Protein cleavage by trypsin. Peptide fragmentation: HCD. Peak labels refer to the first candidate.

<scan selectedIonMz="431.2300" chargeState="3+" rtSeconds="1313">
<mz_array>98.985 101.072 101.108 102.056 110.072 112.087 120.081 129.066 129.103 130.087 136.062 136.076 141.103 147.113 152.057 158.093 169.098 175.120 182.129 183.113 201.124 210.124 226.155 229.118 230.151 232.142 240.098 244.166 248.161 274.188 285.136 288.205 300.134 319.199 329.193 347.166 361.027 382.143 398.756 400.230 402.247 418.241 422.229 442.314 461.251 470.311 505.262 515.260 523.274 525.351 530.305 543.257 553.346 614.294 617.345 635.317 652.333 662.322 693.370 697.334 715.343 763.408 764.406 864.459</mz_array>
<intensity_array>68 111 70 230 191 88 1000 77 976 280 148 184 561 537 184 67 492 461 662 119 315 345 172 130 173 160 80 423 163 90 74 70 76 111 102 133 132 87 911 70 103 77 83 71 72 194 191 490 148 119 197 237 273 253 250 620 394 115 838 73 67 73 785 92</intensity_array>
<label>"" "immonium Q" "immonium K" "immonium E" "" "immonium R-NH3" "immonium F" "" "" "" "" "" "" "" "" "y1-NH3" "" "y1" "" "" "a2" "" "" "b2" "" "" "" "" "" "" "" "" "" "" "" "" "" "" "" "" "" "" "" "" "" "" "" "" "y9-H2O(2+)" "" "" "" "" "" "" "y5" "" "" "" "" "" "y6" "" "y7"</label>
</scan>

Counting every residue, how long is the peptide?
Residues: 11.

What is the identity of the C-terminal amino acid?
R, arginine.

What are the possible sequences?
VEQATKPSFER (0.90)

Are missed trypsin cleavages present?
No site was missed.

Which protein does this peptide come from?
RNA binding motif protein, X-linked-like-1 (RBMXL1, Q96E39), residues 81 to 91.

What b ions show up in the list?
b2.

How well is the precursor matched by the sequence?
Calculated m/z 431.2262 implies an error of +8.8 ppm.